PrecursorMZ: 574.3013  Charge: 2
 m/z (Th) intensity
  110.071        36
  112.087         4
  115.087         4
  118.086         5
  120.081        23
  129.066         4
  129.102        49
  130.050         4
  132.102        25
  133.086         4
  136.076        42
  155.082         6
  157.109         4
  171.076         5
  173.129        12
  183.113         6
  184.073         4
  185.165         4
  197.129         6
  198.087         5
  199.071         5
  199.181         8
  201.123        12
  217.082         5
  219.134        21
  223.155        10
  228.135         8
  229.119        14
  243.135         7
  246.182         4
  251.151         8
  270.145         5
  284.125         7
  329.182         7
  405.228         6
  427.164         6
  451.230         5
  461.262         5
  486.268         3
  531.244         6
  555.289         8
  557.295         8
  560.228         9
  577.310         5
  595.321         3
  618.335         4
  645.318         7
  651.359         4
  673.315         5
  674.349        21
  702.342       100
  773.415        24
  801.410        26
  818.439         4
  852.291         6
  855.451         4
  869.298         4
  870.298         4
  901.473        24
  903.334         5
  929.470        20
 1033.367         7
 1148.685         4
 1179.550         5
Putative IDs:
1) RESLSEVQSL, high, 99%
Theoretical neutral mass: 1146.5881 Da
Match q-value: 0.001
Protein match: Protocadherin Fat 1 (FAT1, Q14517)
Protein positions: 4359-4368
Neutral mass: 1146.588 Da
Peak assignments: 112.087: imm R-NH3; 132.102: y1; 201.123: y2-H2O; 219.134: y2; 329.182: y3-H2O; 486.268: b4; 555.289: b5-H2O; 557.295: y5-H2O; 674.349: a6; 702.342: b6; 773.415: a7; 801.410: b7; 901.473: a8; 929.470: b8

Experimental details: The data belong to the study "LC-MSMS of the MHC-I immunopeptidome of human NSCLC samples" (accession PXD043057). The sample derives from Homo sapiens. Frozen tumor tissue homogenized in CHAPS lysis buffer; MHC I complexes immunoprecipitated with W6/32 antibody beads, acid-eluted, peptides desalted on C18 stage tips; label-free nanoLC-MS/MS (C18, positive mode) on Q Exactive HF or Orbitrap Exploris 480. Take into account that no protease digestion was applied to these peptides.